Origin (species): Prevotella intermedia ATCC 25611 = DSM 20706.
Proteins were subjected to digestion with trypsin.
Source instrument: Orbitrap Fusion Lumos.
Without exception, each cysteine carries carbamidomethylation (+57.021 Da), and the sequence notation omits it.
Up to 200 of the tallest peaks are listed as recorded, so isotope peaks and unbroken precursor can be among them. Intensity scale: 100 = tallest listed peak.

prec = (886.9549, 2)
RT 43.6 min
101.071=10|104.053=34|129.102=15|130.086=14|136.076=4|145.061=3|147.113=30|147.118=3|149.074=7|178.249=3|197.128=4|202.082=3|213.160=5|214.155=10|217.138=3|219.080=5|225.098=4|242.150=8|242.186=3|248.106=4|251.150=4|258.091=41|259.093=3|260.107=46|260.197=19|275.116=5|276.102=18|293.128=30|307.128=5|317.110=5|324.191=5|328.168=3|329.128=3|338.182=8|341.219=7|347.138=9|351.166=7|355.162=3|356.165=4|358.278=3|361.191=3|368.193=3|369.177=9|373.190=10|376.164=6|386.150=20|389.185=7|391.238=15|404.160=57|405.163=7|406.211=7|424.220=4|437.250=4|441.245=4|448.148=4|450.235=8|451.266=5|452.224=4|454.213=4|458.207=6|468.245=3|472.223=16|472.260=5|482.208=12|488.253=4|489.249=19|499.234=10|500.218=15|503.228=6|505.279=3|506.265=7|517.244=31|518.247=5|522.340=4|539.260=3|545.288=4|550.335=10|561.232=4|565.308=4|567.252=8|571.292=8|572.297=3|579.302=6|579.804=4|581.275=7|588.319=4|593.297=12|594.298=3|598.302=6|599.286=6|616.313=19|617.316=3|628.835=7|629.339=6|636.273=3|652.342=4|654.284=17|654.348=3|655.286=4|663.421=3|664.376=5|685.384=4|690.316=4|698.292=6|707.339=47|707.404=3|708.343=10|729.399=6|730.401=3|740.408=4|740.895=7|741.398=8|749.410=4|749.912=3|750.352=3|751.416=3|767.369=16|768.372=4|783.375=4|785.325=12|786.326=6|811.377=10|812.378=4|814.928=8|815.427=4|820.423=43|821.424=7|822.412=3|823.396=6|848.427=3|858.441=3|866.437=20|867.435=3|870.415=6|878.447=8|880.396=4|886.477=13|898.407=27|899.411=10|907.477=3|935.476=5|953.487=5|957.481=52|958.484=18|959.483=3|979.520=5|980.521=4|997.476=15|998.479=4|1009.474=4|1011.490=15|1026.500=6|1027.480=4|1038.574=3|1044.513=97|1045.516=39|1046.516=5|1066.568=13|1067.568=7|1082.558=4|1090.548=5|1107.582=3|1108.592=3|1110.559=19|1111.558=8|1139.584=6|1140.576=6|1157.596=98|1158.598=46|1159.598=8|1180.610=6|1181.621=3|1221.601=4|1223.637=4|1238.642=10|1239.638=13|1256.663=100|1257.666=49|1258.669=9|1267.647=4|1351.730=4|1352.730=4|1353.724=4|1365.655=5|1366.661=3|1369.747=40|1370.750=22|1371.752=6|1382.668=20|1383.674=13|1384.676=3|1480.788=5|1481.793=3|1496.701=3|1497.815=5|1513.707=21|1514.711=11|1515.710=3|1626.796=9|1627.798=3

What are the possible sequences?
1) GSMQIVLSHLNSDMIK: 99%

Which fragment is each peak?
101.071 -> Q immonium; 104.053 -> M immonium; 129.102 -> y1-H2O; 130.086 -> y1-NH3; 145.061 -> b2; 147.113 -> y1; 202.082 -> int NS; 213.160 -> int IV; 214.155 -> int QI-CO; 219.080 -> int SM; 225.098 -> int SH; 242.150 -> int QI; 242.186 -> y2-H2O; 248.106 -> a3; 251.150 -> int HL; 258.091 -> b3-H2O; 259.093 -> b3-H2O iso1; 260.107 -> int MQ; 260.197 -> y2; 276.102 -> b3; 317.110 -> int NSD; 329.128 -> int SMQ-H2O; 338.182 -> int LSH; 341.219 -> int QIV; 347.138 -> int SMQ; 373.190 -> int MQI; 376.164 -> a4; 386.150 -> b4-H2O; 391.238 -> y3; 404.160 -> b4; 405.163 -> b4 iso1; 437.250 -> int VLSH; 448.148 -> int NSDM; 451.266 -> int LSHL; 452.224 -> int SHLN; 468.245 -> b9-H2O²⁺; 472.260 -> int MQIV; 488.253 -> y4-H2O; 489.249 -> a5; 499.234 -> b5-H2O; 500.218 -> b5-NH3; 506.265 -> y4; 517.244 -> b5; 518.247 -> b5 iso1; 579.302 -> y10²⁺; 579.804 -> y10²⁺ iso1; 588.319 -> a6; 593.297 -> y5; 594.298 -> y5 iso1; 598.302 -> b6-H2O; 599.286 -> b6-NH3; 616.313 -> b6; 617.316 -> b6 iso1; 628.835 -> y11²⁺; 629.339 -> y11²⁺ iso1; 685.384 -> y12²⁺; 690.316 -> y6-NH3; 707.339 -> y6; 708.343 -> y6 iso1; 729.399 -> b7; 730.401 -> b7 iso1; 740.408 -> y13-H2O²⁺; 740.895 -> y13-NH3²⁺; 741.398 -> y13-NH3²⁺ iso1; 749.410 -> y13²⁺; 749.912 -> y13²⁺ iso1; 814.928 -> y14²⁺; 815.427 -> y14²⁺ iso1; 820.423 -> y7; 821.424 -> y7 iso1; 858.441 -> y15²⁺; 878.447 -> precursor-NH3²⁺; 935.476 -> b9-H2O; 953.487 -> b9; 957.481 -> y8; 958.484 -> y8 iso1; 959.483 -> y8 iso2; 1026.500 -> y9-H2O; 1027.480 -> y9-NH3; 1038.574 -> a10; 1044.513 -> y9; 1045.516 -> y9 iso1; 1046.516 -> y9 iso2; 1066.568 -> b10; 1067.568 -> b10 iso1; 1139.584 -> y10-H2O; 1157.596 -> y10; 1158.598 -> y10 iso1; 1159.598 -> y10 iso2; 1180.610 -> b11; 1181.621 -> b11 iso1; 1239.638 -> y11-NH3; 1256.663 -> y11; 1257.666 -> y11 iso1; 1258.669 -> y11 iso2; 1267.647 -> b12; 1351.730 -> y12-H2O; 1352.730 -> y12-H2O iso1; 1353.724 -> y12-H2O iso2; 1365.655 -> b13-NH3; 1366.661 -> b13-NH3 iso1; 1369.747 -> y12; 1370.750 -> y12 iso1; 1371.752 -> y12 iso2; 1382.668 -> b13; 1383.674 -> b13 iso1; 1384.676 -> b13 iso2; 1480.788 -> y13-NH3; 1481.793 -> y13-NH3 iso1; 1497.815 -> y13; 1513.707 -> b14; 1514.711 -> b14 iso1; 1515.710 -> b14 iso2; 1626.796 -> b15; 1627.798 -> b15 iso1

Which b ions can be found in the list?
b2, b3, b4, b5, b6, b7, b9, b10, b11, b12, b13, b14 and b15.

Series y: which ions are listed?
y1, y2, y3, y4, y5, y6, y7, y8, y9, y10, y11, y12, y13, y14 and y15.

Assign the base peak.
Assignment for m/z 1256.663: y11, i.e. the last 11 residues (VLSHLNSDMIK), charge 1+.

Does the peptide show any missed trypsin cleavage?
Zero missed sites.